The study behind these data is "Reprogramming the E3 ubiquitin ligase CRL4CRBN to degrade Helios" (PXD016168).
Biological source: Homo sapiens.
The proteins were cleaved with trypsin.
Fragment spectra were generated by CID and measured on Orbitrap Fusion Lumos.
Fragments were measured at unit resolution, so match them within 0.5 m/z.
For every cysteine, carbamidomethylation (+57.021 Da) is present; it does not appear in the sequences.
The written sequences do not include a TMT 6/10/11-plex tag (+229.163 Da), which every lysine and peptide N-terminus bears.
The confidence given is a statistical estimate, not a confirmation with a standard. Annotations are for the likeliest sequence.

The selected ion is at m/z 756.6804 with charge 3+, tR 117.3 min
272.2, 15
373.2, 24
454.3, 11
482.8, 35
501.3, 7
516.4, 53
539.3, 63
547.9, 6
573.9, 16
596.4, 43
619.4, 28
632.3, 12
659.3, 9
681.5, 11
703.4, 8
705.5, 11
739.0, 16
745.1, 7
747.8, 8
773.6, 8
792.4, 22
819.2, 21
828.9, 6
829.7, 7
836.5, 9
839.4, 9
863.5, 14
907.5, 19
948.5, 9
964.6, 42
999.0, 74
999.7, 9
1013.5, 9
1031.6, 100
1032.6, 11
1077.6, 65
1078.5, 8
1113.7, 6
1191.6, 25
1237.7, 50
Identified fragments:
| m/z | ion |
|---|---|
| 272.2 | y2 +PR |
| 373.2 | y3 +T |
| 501.3 | y4 +Q |
| 632.3 | y5 +M |
| 792.4 | y6 +C |
| 863.5 | y7 +A |
| 1031.6 | y9 +PA |
| 516.4 | y9++ |
| 1191.6 | y10 +C |
| 596.4 | y10++ |
| 681.5 | y12++ +GL |
| 705.5 | b5 |
| 836.5 | b6 +M |
| 907.5 | b7 +A |
| 454.3 | b7++ |
| 964.6 | b8 +G |
| 482.8 | b8++ |
| 1077.6 | b9 +L |
| 539.3 | b9++ |
| 1237.7 | b10 +C |
| 619.4 | b10++ |
| 703.4 | b12++ +PA |
| 739.0 | b13++ +A |
| 819.2 | b14++ +C |
| 999.0 | b17++ +MQT |
| 1013.5 | y9-H2O |
| 773.6 | y14-H2O++ |
| 1032.6 | y9 M+1 |
| 1078.5 | b9 M+1 |
Sequences that fit:
* SGAMEMAGLCPAACMQTPR - near certain, 99%
Modified residues: only the fixed ones
Molecular formula: C88[13C]4H155N26[15N]O29S5
Monoisotopic mass: 2267.0192 Da
Precursor mass error: +0.1 ppm
Matched intensity: 90%
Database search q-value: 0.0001
Taxon: Homo sapiens
Order not shown by the fragments: S1-E5, P11-A12, P18-R19